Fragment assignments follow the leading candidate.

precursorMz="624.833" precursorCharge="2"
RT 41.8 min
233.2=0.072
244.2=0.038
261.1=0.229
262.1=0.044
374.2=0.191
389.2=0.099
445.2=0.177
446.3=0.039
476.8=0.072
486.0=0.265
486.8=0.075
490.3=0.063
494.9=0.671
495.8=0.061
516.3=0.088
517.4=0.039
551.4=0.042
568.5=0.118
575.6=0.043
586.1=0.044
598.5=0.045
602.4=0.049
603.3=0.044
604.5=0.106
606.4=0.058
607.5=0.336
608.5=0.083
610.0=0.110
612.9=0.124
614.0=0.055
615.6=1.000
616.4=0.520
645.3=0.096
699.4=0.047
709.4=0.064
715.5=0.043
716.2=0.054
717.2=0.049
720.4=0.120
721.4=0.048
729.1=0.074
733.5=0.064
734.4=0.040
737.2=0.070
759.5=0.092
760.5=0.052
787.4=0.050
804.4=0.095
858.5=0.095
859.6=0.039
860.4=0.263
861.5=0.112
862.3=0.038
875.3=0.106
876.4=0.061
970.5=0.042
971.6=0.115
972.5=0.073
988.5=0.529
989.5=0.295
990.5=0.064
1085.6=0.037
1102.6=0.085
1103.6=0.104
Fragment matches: 233.2 = a2; 261.1 = y2 or b2; 374.2 = y3; 389.2 = b3; 445.2 = y4; 446.3 = y4 isotope; 490.3 = b4; 494.9 = y9 2+; 516.3 = y5; 517.4 = y5 isotope; 568.5 = y10 2+; 615.6 = precursor-H2O 2+; 645.3 = y6; 716.2 = b6-NH3; 733.5 = b6; 734.4 = b6 isotope; 759.5 = y7; 760.5 = y7 isotope; 787.4 = b7-NH3; 804.4 = b7; 860.4 = y8; 861.5 = y8 isotope; 875.3 = b8; 876.4 = b8 isotope; 988.5 = y9; 989.5 = y9 isotope; 1085.6 = b10-NH3; 1102.6 = b10
Peptide call: LFQTNEAALNK (confident, 99%)
Modified residues: none; Elemental formula: C55H89N15O18; Matched intensity: 59%; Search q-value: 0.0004

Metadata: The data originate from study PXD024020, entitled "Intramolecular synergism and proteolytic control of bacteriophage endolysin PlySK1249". Species in the dataset: Streptococcus agalactiae FSL S3-026 and Streptococcus dysgalactiae subsp. equisimilis SK1249. The study examines how the multidomain architecture of the Streptococcus dysgalactiae phage endolysin PlySK1249 (amidase, LysM binding and CHAP endopeptidase domains) contributes to lysis and how host cell wall proteases cleave it. LC-MS/MS was used for three purposes: peptidoglycan digests from the full enzyme and truncated constructs, gel bands of proteolysed endolysin, and size-exclusion fractions of a cell wall protein extract, to identify the proteases. Protease for the digest: trypsin. Fragment m/z values are accurate only to about 0.5.